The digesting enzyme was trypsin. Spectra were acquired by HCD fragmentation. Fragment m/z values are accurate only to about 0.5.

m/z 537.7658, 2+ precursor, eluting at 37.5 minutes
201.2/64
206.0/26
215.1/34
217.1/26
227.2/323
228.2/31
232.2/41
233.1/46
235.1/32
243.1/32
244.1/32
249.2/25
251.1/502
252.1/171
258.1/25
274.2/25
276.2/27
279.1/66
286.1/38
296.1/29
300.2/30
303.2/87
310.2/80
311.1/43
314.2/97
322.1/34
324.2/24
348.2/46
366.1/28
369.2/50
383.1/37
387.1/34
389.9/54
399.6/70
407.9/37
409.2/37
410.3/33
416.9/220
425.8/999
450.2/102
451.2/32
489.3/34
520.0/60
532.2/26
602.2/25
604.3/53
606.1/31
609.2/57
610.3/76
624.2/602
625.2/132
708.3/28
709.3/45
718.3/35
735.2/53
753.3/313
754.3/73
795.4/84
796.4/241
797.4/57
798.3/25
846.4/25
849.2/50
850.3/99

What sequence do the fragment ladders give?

The precursor ion at m/z 537.7658 carries charge 2+, so its neutral mass is 1073.517 Da.

y fragments, read from the C-terminus, starting with one water and one proton (19.018):
y2 232.2: +213.2 = a mass that would fit G + R, or N + V
y3 303.2: +71.0 = A
y4 450.2: +147.0 = F
y6 624.2: +174.0 = a gap consistent with S + S
y7 753.3: +129.1 = E
y8 850.3: +97.0 = P
From the final y ion to the whole peptide (MH+): 224.2 = a mass that would fit H + S

b series, reading in from the N-terminus, initial value a proton (1.007):
b ion 322.1: +321.1 = residues not identified by this step
b ion 451.2: +129.1 = E

So far the sequence reads (224.2 Da)PE(174.0 Da)FA(213.2 Da), with masses in place of the unread parts.

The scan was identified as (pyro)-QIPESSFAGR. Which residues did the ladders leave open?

The gap of 224.2 is (pyro)-QI, calculated 224.116.
The gap of 174.0 is SS, calculated 174.064.
The gap of 213.2 is GR, calculated 213.123.
Its calculated mass is 1073.514 Da, and the precursor gives 1073.517.

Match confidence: 99%
Ion assignments:
y(2)-NH3 215.1
y(2) 232.2
y(3)-NH3 286.1
y(3) 303.2
b(3) 322.1
y(8)-H2O++ 416.9
y(8)++ 425.8
y(4) 450.2
b(4) 451.2
y(6) 624.2
y(7) 753.3
y(8) 850.3